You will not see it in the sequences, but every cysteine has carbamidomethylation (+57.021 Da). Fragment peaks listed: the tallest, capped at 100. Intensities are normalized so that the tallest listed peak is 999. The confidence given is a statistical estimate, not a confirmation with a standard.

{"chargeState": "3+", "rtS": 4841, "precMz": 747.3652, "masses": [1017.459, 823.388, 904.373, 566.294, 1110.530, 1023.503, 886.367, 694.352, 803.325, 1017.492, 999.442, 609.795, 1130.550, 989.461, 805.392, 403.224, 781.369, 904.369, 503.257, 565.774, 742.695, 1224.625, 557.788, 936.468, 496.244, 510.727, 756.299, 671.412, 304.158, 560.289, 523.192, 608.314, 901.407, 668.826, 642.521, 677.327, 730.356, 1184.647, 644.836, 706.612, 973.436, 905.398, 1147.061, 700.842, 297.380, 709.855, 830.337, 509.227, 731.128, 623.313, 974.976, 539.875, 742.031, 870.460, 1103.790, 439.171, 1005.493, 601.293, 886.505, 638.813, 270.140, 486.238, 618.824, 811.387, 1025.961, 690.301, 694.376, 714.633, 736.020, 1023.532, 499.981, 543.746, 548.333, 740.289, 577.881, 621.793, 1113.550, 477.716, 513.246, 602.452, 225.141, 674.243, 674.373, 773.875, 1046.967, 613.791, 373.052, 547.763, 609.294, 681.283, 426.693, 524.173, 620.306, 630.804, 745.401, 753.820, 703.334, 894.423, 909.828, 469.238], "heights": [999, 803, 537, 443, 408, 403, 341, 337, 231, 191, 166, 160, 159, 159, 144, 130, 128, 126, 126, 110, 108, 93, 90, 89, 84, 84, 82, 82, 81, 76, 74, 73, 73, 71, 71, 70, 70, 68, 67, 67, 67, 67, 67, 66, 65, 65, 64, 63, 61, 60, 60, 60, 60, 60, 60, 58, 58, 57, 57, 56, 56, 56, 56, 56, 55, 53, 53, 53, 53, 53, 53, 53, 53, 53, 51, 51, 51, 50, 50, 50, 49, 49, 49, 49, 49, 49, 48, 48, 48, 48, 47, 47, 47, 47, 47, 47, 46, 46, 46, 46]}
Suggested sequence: FQTSHSDTILSSLEQYVER (very high, 99%)
Mods: none
Formula: C97H150N26O35
Theoretical neutral mass: 2239.0757 Da
Precursor mass error: -0.9 ppm
Backbone bonds with an ion: 11 of 18
Source protein: Endoplasmin (LOC113048316, A0A6P6K136)
Residues: 513-531
Neutral mass: 2239.074 Da
Residues the ladder does not order: F1-D7, E18-R19
What each peak is:
b9 1017.459
y6 823.388
b8 904.373
y4 566.294
y9 1110.530
y8 1023.503
b8-H2O 886.367
y5 694.352
b7 803.325
b9-H2O 999.442
b10 1130.550
a9 989.461
y6-H2O 805.392
y3 403.224
y8-H2O^2 503.257
b10^2 565.774
y7 936.468
y2 304.158
y5-NH3 677.327
b13-NH3^2 700.842
b9^2 509.227
y8-H2O 1005.493
y14-H2O^2 811.387
b14^2 773.875
b11^2 609.294

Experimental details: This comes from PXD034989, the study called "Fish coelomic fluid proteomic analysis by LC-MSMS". Digestion of the proteins employed trypsin. Mass spectrometer used: timsTOF Pro.